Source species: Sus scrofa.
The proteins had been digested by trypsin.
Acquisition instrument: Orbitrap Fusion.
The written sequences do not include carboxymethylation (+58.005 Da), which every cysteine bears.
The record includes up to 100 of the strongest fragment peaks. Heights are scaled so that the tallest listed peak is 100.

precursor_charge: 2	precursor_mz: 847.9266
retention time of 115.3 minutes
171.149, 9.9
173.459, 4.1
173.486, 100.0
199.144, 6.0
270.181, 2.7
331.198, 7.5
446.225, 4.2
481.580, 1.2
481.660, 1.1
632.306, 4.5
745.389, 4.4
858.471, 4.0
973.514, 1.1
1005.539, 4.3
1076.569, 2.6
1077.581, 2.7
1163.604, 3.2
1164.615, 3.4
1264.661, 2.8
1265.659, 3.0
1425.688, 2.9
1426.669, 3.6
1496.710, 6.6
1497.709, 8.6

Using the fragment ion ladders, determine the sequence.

A precursor at m/z 847.9266 with charge 2+ means a neutral mass of 1693.839 Da.

In the y series, reading runs from the C-terminus and begins at water plus a proton (19.018):
y(n) 331.198: +312.180 = unidentified residues
y(n) 446.225: +115.027 = D
y(n) 632.306: +186.081 = W
y(n) 745.389: +113.083 = L/I
y(n) 858.471: +113.082 = L/I
y(n) 1005.539: +147.068 = F
y(n) 1076.569: +71.030 = A
y(n) 1163.604: +87.035 = S
y(n) 1264.661: +101.057 = T
y(n) 1425.688: +161.027 = C(+58.01)
y(n) 1496.710: +71.022 = A
Mass difference, last y ion to MH+: 198.14 = a mass that would fit V + V

Start at 1.007 (a proton) and follow the b series from the N-terminus:
b2 199.144: +198.137 = a mass that would fit V + V
b3 270.181: +71.037 = A

Result: [198.137]ACTSAFLLWD[312.180], incomplete where a mass is shown. L = Leu or Ile.

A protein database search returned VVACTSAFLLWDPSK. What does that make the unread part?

- VV: calculated 198.137, observed 198.137
- PSK: calculated 312.180, observed 312.180
Whole peptide: calculated 1693.839 Da, measured 1693.839.

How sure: confident
Fragment matches: a2 at 171.149 | y13 iso1 at 1497.709 | y3 at 331.198 | y13 at 1496.710 | b2 at 199.144 | y5 at 632.306 | y6 at 745.389 | y8 at 1005.539 | y4 at 446.225 | y7 at 858.471 | y10 iso1 at 1164.615 | y10 at 1163.604 | y11 iso1 at 1265.659 | y12 at 1425.688 | y11 at 1264.661 | b3 at 270.181 | y9 iso1 at 1077.581 | y9 at 1076.569